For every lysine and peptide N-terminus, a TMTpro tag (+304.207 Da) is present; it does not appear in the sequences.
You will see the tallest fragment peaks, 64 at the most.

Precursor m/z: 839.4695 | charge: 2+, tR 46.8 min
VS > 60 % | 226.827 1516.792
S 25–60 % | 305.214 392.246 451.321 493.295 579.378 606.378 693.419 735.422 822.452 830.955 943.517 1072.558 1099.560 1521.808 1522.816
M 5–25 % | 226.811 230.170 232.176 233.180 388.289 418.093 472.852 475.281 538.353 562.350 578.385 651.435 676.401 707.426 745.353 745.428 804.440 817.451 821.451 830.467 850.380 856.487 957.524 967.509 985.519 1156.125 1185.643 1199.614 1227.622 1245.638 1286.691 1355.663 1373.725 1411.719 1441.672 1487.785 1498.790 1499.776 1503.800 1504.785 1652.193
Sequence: STIESYNQK (confidence 99%)
Monoisotopic mass: 1676.9230 Da | Mass error: +0.8 ppm | Bonds covered: 8 of 8 | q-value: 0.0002 | Observed mass: 1676.924 Da
Fragment matches: intact tag (305.214) | b(1) (392.246) | y(1) (451.321) | b(2)-H2O (475.281) | b(2) (493.295) | y(2)-NH3 (562.350) | a(3) (578.385) | y(2) (579.378) | b(3) (606.378) | y(3)-NH3 (676.401) | y(3) (693.419) | a(4) (707.426) | b(4) (735.422) | b(5)-H2O (804.440) | b(5) (822.452) | prec-H2O^2+ (830.467) | prec-NH3^2+ (830.955) | y(4) (856.487) | y(5) (943.517) | a(6) (957.524) | b(6)-H2O (967.509) | b(6) (985.519) | y(6) (1072.558) | b(7) (1099.560) | y(7) (1185.643) | b(8) (1227.622) | y(8) (1286.691)

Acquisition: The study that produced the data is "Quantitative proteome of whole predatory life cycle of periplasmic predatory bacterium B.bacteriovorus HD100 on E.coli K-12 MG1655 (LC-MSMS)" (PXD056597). The sample is from Bdellovibrio bacteriovorus HD100. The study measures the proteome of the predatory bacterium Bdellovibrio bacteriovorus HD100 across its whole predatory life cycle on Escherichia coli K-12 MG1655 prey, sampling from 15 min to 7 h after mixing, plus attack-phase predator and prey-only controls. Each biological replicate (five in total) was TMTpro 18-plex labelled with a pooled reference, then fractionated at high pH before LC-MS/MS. Recorded for this sample: strain: HD100 and K-12 MG1655; material: cell pellet; genotype: wild type; medium: Ca/HEPES buffer. Cleavage enzyme: trypsin. The experiment used Orbitrap Fusion Lumos as its mass spectrometer.